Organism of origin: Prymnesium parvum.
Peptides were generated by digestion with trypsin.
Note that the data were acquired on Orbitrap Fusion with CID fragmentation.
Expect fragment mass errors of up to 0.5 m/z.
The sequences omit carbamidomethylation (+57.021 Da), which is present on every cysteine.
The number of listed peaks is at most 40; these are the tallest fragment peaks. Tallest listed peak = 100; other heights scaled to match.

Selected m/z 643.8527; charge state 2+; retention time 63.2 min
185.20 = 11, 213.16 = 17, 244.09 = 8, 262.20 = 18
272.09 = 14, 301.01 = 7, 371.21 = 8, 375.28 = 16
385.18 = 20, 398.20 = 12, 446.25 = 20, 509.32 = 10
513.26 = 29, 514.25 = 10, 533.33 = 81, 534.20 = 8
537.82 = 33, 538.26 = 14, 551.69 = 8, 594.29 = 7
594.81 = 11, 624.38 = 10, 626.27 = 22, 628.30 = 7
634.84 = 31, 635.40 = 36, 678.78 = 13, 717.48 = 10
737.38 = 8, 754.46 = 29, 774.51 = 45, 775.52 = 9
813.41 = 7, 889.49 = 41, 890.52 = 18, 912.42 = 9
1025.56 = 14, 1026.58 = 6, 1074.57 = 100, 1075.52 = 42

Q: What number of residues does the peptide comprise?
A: Residue count: 13.

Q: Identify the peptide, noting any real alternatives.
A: VIGQDGAISAISR
Conf.: confident, 99%

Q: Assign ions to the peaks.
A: 262.20 y2 | 375.28 y3 | 446.25 y4 | 533.33 y5 | 717.48 y7 | 774.51 y8 | 889.49 y9 | 509.32 y10++ | 1074.57 y11 | 537.82 y11++ | 594.81 y12++ | 213.16 b2 | 398.20 b4 | 513.26 b5 | 754.46 b8 | 912.42 b10 | 1025.56 b11 | 244.09 y2-H2O | 628.30 y6-H2O | 624.38 b7-NH3 | 737.38 b8-NH3 | 185.20 a2 | 813.41 a9 | 634.84 precursor-H2O++ | 514.25 b5 M+1 | 534.20 y5 M+1 | 775.52 y8 M+1 | 890.52 y9 M+1 | 1026.58 b11 M+1 | 1075.52 y11 M+1

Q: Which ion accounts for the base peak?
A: m/z 1074.57 is y11: the last 11 residues (GQDGAISAISR), charge 1+.